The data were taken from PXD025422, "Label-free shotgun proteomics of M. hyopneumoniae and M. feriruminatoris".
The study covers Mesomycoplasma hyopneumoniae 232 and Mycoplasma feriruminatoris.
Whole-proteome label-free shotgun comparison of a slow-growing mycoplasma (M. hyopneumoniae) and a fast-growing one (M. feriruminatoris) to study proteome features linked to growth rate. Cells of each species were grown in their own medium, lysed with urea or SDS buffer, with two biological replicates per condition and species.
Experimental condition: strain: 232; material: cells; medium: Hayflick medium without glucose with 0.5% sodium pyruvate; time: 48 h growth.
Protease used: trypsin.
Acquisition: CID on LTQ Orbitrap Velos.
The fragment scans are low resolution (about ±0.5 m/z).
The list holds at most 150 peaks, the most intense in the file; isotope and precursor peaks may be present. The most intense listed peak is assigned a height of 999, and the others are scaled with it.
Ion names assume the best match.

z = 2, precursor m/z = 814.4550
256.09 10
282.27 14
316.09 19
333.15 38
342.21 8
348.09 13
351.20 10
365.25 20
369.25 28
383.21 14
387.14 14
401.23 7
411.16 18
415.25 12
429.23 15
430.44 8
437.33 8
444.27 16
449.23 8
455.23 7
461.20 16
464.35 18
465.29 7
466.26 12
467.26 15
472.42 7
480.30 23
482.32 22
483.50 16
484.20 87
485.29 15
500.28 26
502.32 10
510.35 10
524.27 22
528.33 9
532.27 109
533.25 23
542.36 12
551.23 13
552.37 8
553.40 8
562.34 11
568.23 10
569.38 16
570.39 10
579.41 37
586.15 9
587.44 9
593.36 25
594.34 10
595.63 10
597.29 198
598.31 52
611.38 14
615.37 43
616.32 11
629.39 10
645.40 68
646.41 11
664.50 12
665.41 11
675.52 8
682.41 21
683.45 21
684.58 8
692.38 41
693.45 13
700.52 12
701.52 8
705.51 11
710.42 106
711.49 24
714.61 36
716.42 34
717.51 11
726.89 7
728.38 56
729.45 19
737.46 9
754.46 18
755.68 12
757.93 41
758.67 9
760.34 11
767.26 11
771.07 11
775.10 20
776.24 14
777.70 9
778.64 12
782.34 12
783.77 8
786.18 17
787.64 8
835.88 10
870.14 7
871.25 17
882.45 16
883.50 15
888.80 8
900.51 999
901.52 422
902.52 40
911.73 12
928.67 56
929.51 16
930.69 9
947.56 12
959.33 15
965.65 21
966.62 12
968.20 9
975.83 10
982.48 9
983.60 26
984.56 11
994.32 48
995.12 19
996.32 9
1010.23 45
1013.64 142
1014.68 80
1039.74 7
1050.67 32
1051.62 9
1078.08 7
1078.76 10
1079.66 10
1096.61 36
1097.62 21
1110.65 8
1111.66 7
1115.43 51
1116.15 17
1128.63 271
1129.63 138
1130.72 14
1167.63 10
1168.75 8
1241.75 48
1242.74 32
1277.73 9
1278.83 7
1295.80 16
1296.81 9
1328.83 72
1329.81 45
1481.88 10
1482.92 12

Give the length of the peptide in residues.
It contains 15 residues.

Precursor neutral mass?
That works out to 1626.895 Da: (m/z − 1.00728) × 2.

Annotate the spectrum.
| m/z | ion |
|---|---|
| 333.15 | y2 |
| 369.25 | b4-H2O |
| 482.32 | b5-H2O |
| 500.28 | b5 |
| 532.27 | y4 |
| 533.25 | y4 iso1 |
| 597.29 | b6-H2O |
| 615.37 | b6 |
| 616.32 | b6 iso1 |
| 645.40 | y5 |
| 646.41 | y5 iso1 |
| 710.42 | b7-H2O |
| 711.49 | b7-H2O iso1 |
| 714.61 | y13²⁺ |
| 716.42 | y6 |
| 717.51 | y6 iso1 |
| 728.38 | b7 |
| 729.45 | b7 iso1 |
| 757.93 | y14²⁺ |
| 900.51 | y8 |
| 901.52 | y8 iso1 |
| 965.65 | b10-H2O |
| 966.62 | b10-H2O iso1 |
| 983.60 | b10 |
| 984.56 | b10 iso1 |
| 1013.64 | y9 |
| 1014.68 | y9 iso1 |
| 1096.61 | b11 |
| 1097.62 | b11 iso1 |
| 1128.63 | y10 |
| 1129.63 | y10 iso1 |
| 1241.75 | y11 |
| 1242.74 | y11 iso1 |
| 1328.83 | y12 |
| 1329.81 | y12 iso1 |

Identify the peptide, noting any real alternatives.
ISVSLDLPSAIAQWK
How sure: very high, 99%
Close rivals: none

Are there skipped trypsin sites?
Zero.

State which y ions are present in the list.
y2, y4, y5, y6, y8, y9, y10, y11, y12, y13 and y14.